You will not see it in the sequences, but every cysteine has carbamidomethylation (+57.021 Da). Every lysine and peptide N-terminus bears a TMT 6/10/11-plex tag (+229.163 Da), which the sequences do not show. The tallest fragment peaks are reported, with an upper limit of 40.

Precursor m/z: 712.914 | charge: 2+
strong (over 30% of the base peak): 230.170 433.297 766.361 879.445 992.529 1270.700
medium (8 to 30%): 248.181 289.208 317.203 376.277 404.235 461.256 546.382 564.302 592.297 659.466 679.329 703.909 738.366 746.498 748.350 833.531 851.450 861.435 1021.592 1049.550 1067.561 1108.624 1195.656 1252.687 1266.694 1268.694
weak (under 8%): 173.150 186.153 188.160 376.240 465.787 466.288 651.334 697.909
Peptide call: SSGMSSLLGK, 99%
Intensity explained: 76%
Cleavages seen: 9 of 9
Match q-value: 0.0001
Precursor neutral mass: 1423.813 Da
Order not shown by the fragments: none
Annotation: 230.170 is intact tag, 289.208 is a1, 317.203 is b1, 376.240 is a2, 376.277 is y1, 404.235 is b2, 433.297 is y2, 461.256 is b3, 546.382 is y3, 564.302 is a4, 592.297 is b4, 651.334 is a5, 659.466 is y4, 679.329 is b5, 703.909 is prec-H2O 2+, 738.366 is a6, 746.498 is y5, 748.350 is b6-H2O, 766.361 is b6, 833.531 is y6, 851.450 is a7, 861.435 is b7-H2O, 879.445 is b7, 992.529 is b8, 1021.592 is y8, 1049.550 is b9, 1108.624 is y9

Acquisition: The biological material was derived from Cricetulus griseus. Protease used: trypsin. Tandem mass spectra were obtained on Orbitrap Fusion Lumos by means of HCD fragmentation.